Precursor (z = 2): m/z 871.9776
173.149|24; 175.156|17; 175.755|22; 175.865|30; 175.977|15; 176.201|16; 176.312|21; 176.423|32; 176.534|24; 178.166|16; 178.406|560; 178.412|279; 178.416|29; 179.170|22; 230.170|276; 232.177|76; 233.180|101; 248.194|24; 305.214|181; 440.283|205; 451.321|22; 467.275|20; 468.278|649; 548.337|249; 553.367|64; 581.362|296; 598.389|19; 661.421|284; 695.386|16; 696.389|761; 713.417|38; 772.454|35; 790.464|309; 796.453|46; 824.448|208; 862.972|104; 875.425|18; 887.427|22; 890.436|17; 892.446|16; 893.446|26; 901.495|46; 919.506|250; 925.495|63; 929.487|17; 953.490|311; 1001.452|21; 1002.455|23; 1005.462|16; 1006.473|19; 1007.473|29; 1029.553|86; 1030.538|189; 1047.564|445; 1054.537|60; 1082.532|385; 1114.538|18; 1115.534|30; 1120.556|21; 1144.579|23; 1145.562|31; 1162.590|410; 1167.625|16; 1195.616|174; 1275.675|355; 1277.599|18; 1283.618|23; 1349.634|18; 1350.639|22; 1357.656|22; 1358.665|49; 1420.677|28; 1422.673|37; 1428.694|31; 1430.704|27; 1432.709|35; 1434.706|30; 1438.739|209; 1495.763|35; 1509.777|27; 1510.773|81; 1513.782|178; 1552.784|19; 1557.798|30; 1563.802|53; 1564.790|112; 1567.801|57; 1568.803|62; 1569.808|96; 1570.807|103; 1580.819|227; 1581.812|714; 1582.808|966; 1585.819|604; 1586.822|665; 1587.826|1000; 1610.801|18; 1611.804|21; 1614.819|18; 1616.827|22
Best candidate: [+304.2071]-YIDQEELN[-17.0265]K[+304.2071] [strong]
Molecular formula: C66[13C]14H125N13[15N]4O25; Calculated monoisotopic mass: 1741.9384 Da; Error: +1.3 ppm; Intensity explained: 45%; Bond coverage: 8 of 8; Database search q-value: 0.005; Measured neutral mass: 1741.941 Da; Residues whose order the peaks leave open: none
Peak assignments:
ion	m/z
whole tag	305.214
a1	440.283
y1	451.321
b1	468.278
y2	548.337
a2	553.367
b2	581.362
y3	661.421
b3	696.389
y4-H2O	772.454
y4	790.464
a4	796.453
b4	824.448
precursor-H2O++	862.972
y5-H2O	901.495
y5	919.506
a5	925.495
b5	953.490
y6-H2O	1029.553
y6-NH3	1030.538
y6	1047.564
a6	1054.537
b6	1082.532
y7-H2O	1144.579
y7-NH3	1145.562
y7	1162.590
a7	1167.625
b7	1195.616
y8	1275.675

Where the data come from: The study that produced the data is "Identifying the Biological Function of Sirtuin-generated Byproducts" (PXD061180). The material is from Homo sapiens. Enzymatic digestion was performed using trypsin. Run on Orbitrap Fusion Lumos, fragmented with HCD.